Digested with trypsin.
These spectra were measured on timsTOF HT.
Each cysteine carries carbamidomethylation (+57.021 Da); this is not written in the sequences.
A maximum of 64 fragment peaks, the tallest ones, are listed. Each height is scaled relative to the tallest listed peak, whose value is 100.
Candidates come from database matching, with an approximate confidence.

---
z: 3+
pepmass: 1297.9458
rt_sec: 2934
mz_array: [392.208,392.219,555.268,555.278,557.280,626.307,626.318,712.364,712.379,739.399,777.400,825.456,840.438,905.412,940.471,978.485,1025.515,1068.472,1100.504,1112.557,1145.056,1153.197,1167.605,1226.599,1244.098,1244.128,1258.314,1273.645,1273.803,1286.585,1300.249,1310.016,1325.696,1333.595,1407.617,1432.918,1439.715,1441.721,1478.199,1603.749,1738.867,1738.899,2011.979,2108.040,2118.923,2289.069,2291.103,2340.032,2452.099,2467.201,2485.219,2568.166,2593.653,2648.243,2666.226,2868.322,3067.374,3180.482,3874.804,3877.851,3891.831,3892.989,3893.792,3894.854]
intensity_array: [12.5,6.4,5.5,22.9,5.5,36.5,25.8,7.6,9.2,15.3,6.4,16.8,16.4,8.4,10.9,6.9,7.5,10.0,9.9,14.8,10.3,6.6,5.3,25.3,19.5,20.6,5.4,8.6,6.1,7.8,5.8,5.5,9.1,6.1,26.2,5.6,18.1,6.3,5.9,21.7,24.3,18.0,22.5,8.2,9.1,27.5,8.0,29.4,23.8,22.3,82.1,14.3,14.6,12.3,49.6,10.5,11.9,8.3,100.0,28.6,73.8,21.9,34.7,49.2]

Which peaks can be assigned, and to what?
y4 392.219
y5 555.278
y6 626.318
b8 712.364
y7 739.399
b9 825.456
y8 840.438
b10 940.471
y10 1025.515
b11 1100.504
y11 1112.557
y21^2 1145.056
y12 1226.599
b14 1407.617
y14 1439.715
b16 1603.749
y16 1738.867
y19 2011.979
y20-H2O 2108.040
y21 2289.069
b22 2340.032
y23-H2O 2467.201
y23 2485.219
y24 2648.243
b25 2666.226
y28 3067.374
y29 3180.482
precursor 3891.831

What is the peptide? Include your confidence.
  TVAPQSGAIDCSGYPVYNGSEWLNVNSGQTLAYSGTK [99%]

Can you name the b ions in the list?
b8, b9, b10, b11, b14, b16, b22 and b25.

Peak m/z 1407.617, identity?
m/z: 1407.617 | Ion: b14 | Description: the first 14 residues (TVAPQSGAIDCSGY), charge 1+

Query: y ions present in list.
y4, y5, y6, y7, y8, y10, y11, y12, y14, y16, y19, y21, y23, y24, y28 and y29.